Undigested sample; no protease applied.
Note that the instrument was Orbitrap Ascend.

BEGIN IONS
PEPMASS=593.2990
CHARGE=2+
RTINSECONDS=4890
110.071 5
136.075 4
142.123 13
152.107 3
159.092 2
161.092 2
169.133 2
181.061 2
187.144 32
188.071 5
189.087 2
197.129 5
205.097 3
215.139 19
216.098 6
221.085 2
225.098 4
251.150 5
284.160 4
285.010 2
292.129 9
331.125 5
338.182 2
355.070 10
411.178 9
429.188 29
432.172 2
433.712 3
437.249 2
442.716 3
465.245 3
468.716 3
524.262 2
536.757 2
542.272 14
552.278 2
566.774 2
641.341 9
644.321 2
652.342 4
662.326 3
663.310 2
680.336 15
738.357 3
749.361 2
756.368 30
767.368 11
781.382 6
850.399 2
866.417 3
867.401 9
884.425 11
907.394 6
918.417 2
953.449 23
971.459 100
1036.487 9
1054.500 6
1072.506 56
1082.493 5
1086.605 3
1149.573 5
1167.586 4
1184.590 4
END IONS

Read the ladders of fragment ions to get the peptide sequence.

For precursor m/z 593.2990 and charge 2+: neutral mass 1184.583 Da.

y-ion series, C-terminus onward, starting at 19.018 (water plus a proton):
y1 205.097: +186.079 = W
y2 292.129: +87.032 = S
y3 429.188: +137.059 = H
y4 542.272: +113.084 = L/I
y5 641.341: +99.069 = V
y6 756.368: +115.027 = D
y7 884.425: +128.057 = Q
y8 971.459: +87.034 = S
y9 1072.506: +101.047 = T
Remainder from the last y ion to MH+: 113.08 = L/I

b series (read from the N-terminus; start 1.007, a proton):
b2 215.139: +214.132 = a gap that may be L/I + T (this step gives no order)
b 644.321: +429.182 = a gap that this step does not resolve

Sequence matched: ITSQDVLHSW (theoretical mass 1184.583 Da). These steps cannot tell L from I.

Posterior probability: 99%
Peaks accounted for:
* 110.071 = immonium H
* 159.092 = immonium W
* 161.092 = internal TS-CO
* 187.144 = a2
* 189.087 = internal TS
* 197.129 = b2-H2O
* 205.097 = y1
* 215.139 = b2
* 216.098 = internal SQ
* 225.098 = internal HS
* 251.150 = internal LH
* 284.160 = b3-H2O
* 292.129 = y2
* 331.125 = internal SQD
* 338.182 = internal LHS
* 411.178 = y3-H2O
* 429.188 = y3
* 432.172 = internal TSQD
* 433.712 = y7-H2O(2+)
* 437.249 = internal VLHS
* 442.716 = y7(2+)
* 465.245 = internal DVLH
* 524.262 = y4-H2O
* 536.757 = y9(2+)
* 542.272 = y4
* 641.341 = y5
* 644.321 = b6
* 738.357 = y6-H2O
* 756.368 = y6
* 866.417 = y7-H2O
* 867.401 = y7-NH3
* 884.425 = y7
* 953.449 = y8-H2O
* 971.459 = y8
* 1054.500 = y9-H2O
* 1072.506 = y9